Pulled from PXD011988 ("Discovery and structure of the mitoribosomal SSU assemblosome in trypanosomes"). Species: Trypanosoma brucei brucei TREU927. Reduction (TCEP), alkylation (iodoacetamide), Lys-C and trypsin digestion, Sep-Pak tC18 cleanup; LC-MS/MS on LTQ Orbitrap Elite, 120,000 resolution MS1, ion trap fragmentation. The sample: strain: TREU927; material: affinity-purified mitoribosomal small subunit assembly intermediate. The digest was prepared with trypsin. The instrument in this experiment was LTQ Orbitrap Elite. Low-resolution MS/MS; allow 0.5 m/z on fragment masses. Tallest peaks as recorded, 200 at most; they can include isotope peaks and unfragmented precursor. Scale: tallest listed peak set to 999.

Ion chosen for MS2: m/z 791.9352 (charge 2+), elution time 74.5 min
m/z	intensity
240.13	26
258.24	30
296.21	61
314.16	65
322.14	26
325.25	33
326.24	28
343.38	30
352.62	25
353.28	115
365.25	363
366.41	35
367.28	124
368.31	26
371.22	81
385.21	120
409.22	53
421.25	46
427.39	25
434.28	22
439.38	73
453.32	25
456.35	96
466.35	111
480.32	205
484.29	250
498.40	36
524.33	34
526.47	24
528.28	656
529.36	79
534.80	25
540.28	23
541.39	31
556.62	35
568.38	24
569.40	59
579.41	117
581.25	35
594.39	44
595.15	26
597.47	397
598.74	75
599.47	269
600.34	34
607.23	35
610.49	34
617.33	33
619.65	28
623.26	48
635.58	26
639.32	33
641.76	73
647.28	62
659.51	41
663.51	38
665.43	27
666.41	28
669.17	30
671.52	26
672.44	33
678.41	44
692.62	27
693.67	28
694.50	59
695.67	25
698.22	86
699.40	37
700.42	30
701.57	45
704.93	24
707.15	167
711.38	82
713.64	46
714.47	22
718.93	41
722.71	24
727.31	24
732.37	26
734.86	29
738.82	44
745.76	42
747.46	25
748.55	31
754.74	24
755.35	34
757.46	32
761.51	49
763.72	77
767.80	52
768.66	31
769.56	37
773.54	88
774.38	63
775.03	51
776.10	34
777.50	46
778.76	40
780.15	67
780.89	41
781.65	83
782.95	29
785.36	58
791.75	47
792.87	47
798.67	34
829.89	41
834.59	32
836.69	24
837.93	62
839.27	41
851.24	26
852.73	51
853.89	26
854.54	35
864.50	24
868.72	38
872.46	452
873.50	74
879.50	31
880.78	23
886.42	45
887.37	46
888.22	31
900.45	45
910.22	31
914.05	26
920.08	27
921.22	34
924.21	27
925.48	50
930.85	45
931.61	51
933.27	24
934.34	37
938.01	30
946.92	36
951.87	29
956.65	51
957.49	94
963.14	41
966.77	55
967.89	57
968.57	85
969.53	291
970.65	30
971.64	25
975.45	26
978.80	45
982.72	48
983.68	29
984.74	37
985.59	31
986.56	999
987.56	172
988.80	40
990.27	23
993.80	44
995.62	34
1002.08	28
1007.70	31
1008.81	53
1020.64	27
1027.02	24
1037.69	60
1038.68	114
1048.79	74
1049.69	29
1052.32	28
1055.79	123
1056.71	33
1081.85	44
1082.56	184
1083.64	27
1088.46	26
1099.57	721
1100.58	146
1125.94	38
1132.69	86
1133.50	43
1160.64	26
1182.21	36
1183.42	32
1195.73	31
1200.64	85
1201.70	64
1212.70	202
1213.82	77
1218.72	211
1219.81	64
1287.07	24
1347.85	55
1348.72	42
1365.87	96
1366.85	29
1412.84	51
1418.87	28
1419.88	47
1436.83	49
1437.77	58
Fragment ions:
y3: 365.25
y4: 528.28
y5: 599.47
y7: 872.46
y8: 986.56
y9: 1099.57
y10: 1212.70
y12: 1412.84
y12^2: 707.15
b3: 258.24
b4: 371.22
b5: 484.29
b6: 597.47
b7: 711.38
b10: 1055.79
b11: 1218.72
b12: 1365.87
b13: 1436.83
y8-H2O: 968.57
y8-NH3: 969.53
y9-NH3: 1082.56
b4-H2O: 353.28
b5-H2O: 466.35
b6-H2O: 579.41
b7-NH3: 694.50
b10-NH3: 1038.68
b11-H2O: 1200.64
a5: 456.35
y3 iso1: 366.41
y4 iso1: 529.36
y5 iso1: 600.34
b7-NH3 iso1: 695.67
y7 iso1: 873.50
y8-NH3 iso1: 970.65
y8 iso1: 987.56
b10 iso1: 1056.71
y9-NH3 iso1: 1083.64
y9 iso1: 1100.58
y10 iso1: 1213.82
b11 iso1: 1219.81
b12 iso1: 1366.85
Top hit: AVSLLLNSWAYFAK (0.99)
Elemental formula: C77H115N17O19
Theoretical neutral mass: 1581.8555 Da
Precursor error: +0.2 ppm
Matched intensity: 52%
Bonds covered: 11 of 13
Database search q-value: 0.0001